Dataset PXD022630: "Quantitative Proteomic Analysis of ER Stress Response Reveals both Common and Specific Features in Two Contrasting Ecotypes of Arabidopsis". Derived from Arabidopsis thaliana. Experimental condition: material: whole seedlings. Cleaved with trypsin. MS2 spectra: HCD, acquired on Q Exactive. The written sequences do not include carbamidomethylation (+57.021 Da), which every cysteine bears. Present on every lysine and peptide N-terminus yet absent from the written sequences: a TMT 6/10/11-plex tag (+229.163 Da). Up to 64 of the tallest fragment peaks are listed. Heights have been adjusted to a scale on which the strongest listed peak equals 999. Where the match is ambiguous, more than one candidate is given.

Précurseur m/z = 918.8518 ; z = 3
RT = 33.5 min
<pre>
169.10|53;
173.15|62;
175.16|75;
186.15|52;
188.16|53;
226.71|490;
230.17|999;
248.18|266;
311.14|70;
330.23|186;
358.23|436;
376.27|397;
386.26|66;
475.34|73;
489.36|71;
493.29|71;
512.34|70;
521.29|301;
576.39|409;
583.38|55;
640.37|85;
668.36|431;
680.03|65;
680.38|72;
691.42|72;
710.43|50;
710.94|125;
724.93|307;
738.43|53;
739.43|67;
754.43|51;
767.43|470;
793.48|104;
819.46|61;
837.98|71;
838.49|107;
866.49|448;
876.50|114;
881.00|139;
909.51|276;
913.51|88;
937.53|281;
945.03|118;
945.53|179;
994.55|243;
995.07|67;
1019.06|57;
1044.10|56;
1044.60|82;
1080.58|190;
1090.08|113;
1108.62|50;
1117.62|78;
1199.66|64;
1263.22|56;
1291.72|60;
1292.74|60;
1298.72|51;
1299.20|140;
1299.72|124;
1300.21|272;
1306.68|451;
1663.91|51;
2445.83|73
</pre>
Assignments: 376.27 (y(1) +K), 489.36 (y(2) +L), 576.39 (y(3) +S), 691.42 (y(4) +D), 876.50 (y(6) +GQ), 1080.58 (y(8) +GF), 1306.68 (y(10) +PE), 881.00 (y(12) 2+ +PK), 909.51 (y(13) 2+ +G), 945.03 (y(14) 2+ +A), 1044.10 (y(16) 2+ +VV), 1117.62 (y(17) 2+ +F), 358.23 (b(1) +Q), 521.29 (b(2) +Y), 668.36 (b(3) +F), 767.43 (b(4) +V), 866.49 (b(5) +V), 937.53 (b(6) +A), 994.55 (b(7) +G), 724.93 (b(9) 2+ +PK), 837.98 (b(11) 2+ +PE), 1090.08 (b(16) 2+), 1108.62 (y(17)-H2O 2+), 330.23 (a(1)), 493.29 (a(2)), 640.37 (a(3)), 739.43 (a(4)), 838.49 (a(5)), 311.14 (internal YF), 512.34 (internal GPK), 583.38 (internal AGPK), 738.43 (internal PKPEG), 230.17 (intact tag), 945.53 (y(14) 2+ iso1), 1044.60 (y(16) 2+ iso1)
Rank 1: QYFVVAGPKPEGFGQDSLK (secure, 99%)
Elemental formula: C120[13C]12H203N26[15N]3O34
Monoisotopic mass: 2753.5361 Da
Explained intensity: 72%
Cleavages seen: 14 of 18
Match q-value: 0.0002